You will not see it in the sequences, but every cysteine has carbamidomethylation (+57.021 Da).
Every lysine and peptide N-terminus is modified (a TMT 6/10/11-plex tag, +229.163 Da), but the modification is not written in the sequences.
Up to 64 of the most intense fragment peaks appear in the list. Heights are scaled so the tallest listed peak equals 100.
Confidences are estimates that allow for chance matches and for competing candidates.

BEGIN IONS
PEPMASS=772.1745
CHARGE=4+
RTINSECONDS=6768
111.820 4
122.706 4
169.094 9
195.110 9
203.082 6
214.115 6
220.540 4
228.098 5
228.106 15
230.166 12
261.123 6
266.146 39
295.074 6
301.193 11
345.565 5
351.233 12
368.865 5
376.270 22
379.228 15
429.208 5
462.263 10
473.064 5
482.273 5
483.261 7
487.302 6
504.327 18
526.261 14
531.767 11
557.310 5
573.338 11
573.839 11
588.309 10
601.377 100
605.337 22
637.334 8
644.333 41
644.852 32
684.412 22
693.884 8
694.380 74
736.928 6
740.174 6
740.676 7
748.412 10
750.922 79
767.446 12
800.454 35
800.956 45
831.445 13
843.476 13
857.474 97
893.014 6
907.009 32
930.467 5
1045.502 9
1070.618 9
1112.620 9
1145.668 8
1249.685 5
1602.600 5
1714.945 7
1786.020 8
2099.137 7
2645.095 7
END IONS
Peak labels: 376.270 y1+, 504.327 y2+, 601.377 y3+, 301.193 y3++, 748.412 y4+, 637.334 y9++, 644.333 b4+, 531.767 b7++, 588.309 b8++, 644.852 b9++, 694.380 b10++, 750.922 b11++, 800.454 b12++, 857.474 b13++, 907.009 b14++, 487.302 y2-NH3+, 684.412 y4-CH4SO+, 831.445 y5-CH4SO+, 1112.620 y8-CH4SO+, 605.337 y9-CH4SO++, 930.467 b6-NH3+, 1045.502 b7-NH3+, 169.094 internal PA, 195.110 internal PP, 214.115 internal VN, 261.123 internal IM[Oxidation], 266.146 internal PPA, 295.074 internal M[Oxidation]M[Oxidation], 379.228 internal PPAI, 429.208 internal PAIM[Oxidation], 526.261 internal PPAIM[Oxidation], 230.166 whole tag, 800.956 b12++ M+1
What it could be:
  GEIDFRDIIVIVNVPPAIM[Oxidation]M[Oxidation]PQK | 0.99
Mods: oxidation on M19 and oxidation on M20; Error: -14.0 ppm; Intensity explained: 78%; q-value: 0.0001; Protein's organism: Mus musculus; Observed mass: 3084.669 Da

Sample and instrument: The sample derives from Mus musculus. The sample: run type: fraction series; material: striatum; mixed conditions: vehicle + L-dopa and sitagliptin + L-dopa; fraction: fraction 01. The proteins were cleaved with trypsin. Instrument: Orbitrap Exploris 240, HCD.